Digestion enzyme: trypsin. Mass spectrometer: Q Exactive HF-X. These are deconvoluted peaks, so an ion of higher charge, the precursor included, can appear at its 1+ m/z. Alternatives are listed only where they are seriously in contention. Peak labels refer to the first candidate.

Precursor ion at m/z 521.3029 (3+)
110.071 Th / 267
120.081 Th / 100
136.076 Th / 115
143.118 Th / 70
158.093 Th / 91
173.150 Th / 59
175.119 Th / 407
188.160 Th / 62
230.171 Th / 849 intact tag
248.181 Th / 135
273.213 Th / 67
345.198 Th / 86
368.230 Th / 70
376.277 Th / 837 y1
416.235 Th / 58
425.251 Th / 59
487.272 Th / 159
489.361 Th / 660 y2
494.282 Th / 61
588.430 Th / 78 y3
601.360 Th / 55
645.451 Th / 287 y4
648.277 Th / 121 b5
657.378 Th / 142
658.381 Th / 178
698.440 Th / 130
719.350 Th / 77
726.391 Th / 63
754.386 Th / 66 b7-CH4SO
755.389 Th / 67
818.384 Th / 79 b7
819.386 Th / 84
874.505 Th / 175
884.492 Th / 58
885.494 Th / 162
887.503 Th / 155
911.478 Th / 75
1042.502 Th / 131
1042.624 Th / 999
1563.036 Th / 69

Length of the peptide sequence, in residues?
12 residues.

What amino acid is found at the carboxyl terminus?
Lysine (K)

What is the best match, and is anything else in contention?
{"DM(+15.99)RQTVAVGVIK(+229.16)": "99%"}